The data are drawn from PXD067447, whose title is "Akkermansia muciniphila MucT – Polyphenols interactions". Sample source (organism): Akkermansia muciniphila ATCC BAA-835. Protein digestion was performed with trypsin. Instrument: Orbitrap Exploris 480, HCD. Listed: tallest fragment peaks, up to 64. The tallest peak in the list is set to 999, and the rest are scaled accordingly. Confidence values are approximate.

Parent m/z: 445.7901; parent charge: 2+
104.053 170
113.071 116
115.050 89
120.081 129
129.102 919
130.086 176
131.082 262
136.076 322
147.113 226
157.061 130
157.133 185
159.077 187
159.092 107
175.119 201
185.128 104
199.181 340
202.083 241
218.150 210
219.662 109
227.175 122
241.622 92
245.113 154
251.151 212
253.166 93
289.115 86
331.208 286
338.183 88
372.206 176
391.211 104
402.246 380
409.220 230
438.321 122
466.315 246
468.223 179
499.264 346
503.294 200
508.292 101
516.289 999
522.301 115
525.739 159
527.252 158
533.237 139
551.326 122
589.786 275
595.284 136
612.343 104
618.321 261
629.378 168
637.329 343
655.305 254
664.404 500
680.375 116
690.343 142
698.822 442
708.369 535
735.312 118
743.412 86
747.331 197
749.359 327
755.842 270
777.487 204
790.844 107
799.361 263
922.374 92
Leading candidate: LLLEKFK (confidence 0.90)
Modifications: none; Formula: C44H75N9O10; Calculated mass: 889.5637 Da; Mass error: +2.2 ppm; Share of listed intensity explained: 19%; Backbone bonds with an ion: 3 of 6; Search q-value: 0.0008; Neutral mass: 889.566 Da; Residues the ladder does not order: L3-F6
Fragment matches:
120.081 F immonium
129.102 y1-H2O+
130.086 y1-NH3+
147.113 y1+
199.181 a2+
227.175 b2+
664.404 y5+
777.487 y6+
Probably mixed in: IHSAIDALNAGVR (3+), giving y1+ 175.119, b2+ 251.151, y3+ 331.208, b3+ 338.183, y4+ 402.246, b4+ 409.220, y5+ 516.289, b5+ 522.301, y6+ 629.378, b6+ 637.329, b7+ 708.369